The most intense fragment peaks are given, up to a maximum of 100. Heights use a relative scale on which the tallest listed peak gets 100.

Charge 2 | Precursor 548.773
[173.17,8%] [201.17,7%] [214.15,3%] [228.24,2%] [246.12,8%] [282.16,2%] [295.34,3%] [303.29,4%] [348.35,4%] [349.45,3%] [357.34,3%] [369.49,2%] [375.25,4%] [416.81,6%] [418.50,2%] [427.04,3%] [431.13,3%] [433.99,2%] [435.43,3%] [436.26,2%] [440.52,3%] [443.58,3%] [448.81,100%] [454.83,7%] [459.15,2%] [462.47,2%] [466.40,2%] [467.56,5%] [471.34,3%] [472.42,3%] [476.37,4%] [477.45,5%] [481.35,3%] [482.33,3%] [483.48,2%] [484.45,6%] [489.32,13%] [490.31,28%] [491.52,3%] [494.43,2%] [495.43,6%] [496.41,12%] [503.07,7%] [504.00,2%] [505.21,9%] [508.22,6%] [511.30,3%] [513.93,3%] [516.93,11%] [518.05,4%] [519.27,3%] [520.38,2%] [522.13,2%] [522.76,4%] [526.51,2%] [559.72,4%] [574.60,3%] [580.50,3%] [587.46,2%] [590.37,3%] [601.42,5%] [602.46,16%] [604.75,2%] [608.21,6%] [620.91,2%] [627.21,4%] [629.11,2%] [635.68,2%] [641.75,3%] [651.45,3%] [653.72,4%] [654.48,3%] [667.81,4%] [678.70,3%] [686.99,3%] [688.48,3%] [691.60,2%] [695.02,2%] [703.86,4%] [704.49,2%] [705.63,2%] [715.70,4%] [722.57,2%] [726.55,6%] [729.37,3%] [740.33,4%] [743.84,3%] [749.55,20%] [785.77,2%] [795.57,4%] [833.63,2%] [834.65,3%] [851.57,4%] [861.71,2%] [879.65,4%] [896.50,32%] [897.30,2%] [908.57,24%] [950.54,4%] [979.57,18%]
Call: SLFM[Oxidation]LNEVK
Posterior probability: 99%
Molecular formula: C49H81N11O15S; Source protein: Kininogen-1 (KNG1, P01042); Location: 175-183; Protein's organism: Homo sapiens; Observed mass: 1095.531 Da; Termini: one end was not made by the enzyme; Residues the ladder does not order: N6-E7
Annotated peaks: {"246.12": "y2", "489.32": "y4", "602.46": "y5", "749.55": "y6", "896.50": "y7", "448.81": "y7 2+", "505.21": "y8 2+", "201.17": "b2", "348.35": "b3", "851.57": "b7", "950.54": "b8", "228.24": "y2-H2O", "471.34": "y4-H2O", "496.41": "y8-H2O 2+", "590.37": "b5-H2O", "173.17": "a2", "897.30": "y7 13C"}

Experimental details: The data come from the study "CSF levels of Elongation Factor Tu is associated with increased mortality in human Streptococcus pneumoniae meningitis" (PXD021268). This sample is of Homo sapiens origin. Conditions of this sample: material: cerebrospinal fluid; clinical group: pneumococcal meningitis; time: hospital admission, before antibiotics. Digested with trypsin. Measured on LTQ Orbitrap (CID). Fragments were measured at unit resolution, so match them within 0.5 m/z.